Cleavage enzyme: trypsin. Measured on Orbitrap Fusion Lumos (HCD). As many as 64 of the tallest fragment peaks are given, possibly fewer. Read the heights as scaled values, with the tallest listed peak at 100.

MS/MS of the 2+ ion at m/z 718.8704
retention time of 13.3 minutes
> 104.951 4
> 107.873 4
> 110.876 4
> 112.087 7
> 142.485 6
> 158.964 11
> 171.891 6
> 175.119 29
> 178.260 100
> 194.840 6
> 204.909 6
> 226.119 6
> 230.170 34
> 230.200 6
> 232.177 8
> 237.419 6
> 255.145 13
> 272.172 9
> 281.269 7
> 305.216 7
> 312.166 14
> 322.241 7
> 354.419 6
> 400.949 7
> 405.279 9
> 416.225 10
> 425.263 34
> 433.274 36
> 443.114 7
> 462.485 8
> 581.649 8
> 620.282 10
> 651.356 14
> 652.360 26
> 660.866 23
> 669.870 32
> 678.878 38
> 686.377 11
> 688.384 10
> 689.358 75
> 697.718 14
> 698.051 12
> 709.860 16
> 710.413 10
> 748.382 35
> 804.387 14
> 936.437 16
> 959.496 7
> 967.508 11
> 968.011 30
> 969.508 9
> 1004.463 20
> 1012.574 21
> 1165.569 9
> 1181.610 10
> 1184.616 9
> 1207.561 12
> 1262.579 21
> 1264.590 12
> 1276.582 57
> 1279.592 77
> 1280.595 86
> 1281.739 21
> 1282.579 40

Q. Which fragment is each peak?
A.
- 175.119: y1
- 272.172: y2
- 416.225: y4
- 689.358: y7
- 804.387: y8
- 1004.463: y10
- 433.274: b1
- 748.382: b4
- 1165.569: b9
- 255.145: y2-NH3
- 312.166: y3-NH3
- 405.279: a1
- 709.860: parent-H2O 2+
- 112.087: imm R-NH3
- 305.216: cleaved tag

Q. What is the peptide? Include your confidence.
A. [TMTpro]-QAEDVSSSGPR - 0.99

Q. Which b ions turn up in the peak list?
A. b1, b4 and b9.